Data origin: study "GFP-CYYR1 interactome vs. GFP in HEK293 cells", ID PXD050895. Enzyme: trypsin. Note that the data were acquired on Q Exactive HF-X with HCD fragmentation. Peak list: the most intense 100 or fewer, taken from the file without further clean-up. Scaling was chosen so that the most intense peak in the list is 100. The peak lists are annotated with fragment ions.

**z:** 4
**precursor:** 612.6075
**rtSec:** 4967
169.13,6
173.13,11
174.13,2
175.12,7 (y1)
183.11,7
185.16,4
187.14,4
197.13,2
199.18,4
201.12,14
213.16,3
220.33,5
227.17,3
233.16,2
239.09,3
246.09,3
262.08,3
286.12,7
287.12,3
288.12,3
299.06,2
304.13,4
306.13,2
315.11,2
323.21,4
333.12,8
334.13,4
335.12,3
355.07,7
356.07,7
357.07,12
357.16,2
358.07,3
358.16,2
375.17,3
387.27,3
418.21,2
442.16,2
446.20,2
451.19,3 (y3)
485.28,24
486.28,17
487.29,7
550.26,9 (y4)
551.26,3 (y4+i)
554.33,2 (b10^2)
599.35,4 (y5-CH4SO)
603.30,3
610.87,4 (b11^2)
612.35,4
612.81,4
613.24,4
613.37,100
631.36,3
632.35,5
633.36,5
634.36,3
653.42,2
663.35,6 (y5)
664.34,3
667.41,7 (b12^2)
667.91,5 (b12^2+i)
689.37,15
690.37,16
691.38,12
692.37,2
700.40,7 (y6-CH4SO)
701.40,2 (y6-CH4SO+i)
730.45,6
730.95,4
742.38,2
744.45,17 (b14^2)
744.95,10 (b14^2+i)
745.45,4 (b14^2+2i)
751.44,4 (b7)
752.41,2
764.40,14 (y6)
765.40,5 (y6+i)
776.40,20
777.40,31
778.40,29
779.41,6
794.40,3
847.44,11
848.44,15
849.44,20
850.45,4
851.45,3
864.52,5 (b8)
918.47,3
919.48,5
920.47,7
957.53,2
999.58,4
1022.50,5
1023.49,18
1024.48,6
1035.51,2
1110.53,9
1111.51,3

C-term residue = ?
Arginine (R)

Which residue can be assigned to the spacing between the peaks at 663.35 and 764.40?
The difference is 101.05, which corresponds to threonine (T), residue mass 101.05.

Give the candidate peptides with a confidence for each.
* VRVPEGLLKDLLPGPVTLVM[Oxidation]ER 99%

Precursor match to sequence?
m/z calculated: 612.6068. Resulting error: +1.1 ppm.

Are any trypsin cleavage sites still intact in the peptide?
2 skipped, after R2 and K9.

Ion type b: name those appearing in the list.
b7, b8, b10, b11, b12 and b14.